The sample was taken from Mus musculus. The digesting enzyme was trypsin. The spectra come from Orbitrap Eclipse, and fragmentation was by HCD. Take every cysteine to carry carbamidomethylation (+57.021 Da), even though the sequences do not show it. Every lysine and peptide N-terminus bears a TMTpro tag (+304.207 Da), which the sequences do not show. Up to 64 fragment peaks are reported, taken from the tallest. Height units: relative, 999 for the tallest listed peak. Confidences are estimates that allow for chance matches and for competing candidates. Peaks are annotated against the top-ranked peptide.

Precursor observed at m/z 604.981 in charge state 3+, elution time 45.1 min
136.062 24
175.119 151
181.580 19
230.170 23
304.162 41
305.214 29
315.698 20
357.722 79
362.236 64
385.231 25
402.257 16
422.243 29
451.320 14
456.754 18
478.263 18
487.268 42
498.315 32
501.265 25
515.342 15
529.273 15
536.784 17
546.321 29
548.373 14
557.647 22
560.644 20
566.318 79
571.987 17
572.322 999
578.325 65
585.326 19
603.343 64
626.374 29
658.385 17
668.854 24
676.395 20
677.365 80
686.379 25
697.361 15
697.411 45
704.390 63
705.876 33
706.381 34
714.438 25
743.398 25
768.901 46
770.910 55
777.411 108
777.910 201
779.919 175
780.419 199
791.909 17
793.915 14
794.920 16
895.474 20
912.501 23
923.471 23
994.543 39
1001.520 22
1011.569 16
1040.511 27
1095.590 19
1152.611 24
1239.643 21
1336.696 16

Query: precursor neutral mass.
1811.921 Da; that is (m/z − 1.00728) times 3.

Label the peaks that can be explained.
175.12: y1 +R
402.26: y3 +AR
515.34: y4 +L
714.44: y6 +AQ
357.72: y6^2
422.24: y7^2 +E
362.24: b1 +G
546.32: b3 +PS
603.34: b4 +G
704.39: b5 +T
385.23: y3-17
498.32: y4-17
626.37: y5-17
697.41: y6-17
912.50: y8-98
456.75: y8-98^2
1011.57: y9-98
677.37: y13-98^2
686.38: b5-18
1001.52: b8-98
676.40: a5
572.32: precursor-98^3
305.21: whole tag

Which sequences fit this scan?
#1 GPSGTVS(ph)EAQLARR, firm, 99%

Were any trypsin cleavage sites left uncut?
1 missed, following R13.